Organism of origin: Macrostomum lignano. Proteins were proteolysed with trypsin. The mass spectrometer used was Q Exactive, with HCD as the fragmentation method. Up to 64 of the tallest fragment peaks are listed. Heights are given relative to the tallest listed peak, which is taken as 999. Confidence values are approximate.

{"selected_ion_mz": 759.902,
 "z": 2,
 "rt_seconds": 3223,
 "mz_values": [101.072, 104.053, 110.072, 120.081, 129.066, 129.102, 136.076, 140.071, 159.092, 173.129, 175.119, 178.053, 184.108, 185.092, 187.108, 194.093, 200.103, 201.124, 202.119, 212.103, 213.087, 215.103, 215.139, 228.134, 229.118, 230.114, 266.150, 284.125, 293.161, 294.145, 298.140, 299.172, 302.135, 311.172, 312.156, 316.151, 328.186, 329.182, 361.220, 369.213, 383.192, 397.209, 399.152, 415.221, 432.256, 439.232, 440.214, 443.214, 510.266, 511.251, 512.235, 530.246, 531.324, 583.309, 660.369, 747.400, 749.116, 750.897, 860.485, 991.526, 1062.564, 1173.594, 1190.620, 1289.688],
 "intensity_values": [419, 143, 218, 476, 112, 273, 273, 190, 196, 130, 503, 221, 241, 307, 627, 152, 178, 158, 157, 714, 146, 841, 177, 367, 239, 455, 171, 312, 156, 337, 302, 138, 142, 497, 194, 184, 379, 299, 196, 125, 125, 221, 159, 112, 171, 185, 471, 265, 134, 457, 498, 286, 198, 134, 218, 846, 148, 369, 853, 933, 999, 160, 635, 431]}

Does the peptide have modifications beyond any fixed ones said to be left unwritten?
No reportable modification.

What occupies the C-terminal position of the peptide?
Arginine (R)

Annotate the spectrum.
y1 175.119
y3 361.220
y4 432.256
y5 531.324
y6 660.369
y7 747.400
y8 860.485
y9 991.526
y10 1062.564
y11 1190.620
y12 1289.688
b2 230.114
b3 329.182
y11-NH3 1173.594
b2-H2O 212.103
b2-NH3 213.087
b3-H2O 311.172
b3-NH3 312.156
b4-H2O 439.232
b4-NH3 440.214
b5-H2O 510.266
b5-NH3 511.251
a1 101.072
a2 202.119
precursor-H2O++ 750.897
internal-TV-CO 173.129
internal-SV 187.108
internal-QA 200.103
internal-TV 201.124
internal-VQ 228.134
internal-EV 229.118
internal-SEV-H2O 298.140
internal-VQA 299.172
internal-SEV 316.151
immonium M 104.053

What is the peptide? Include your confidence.
QTVQAMLSEVASVR - 99%

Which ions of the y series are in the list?
y1, y3, y4, y5, y6, y7, y8, y9, y10, y11 and y12.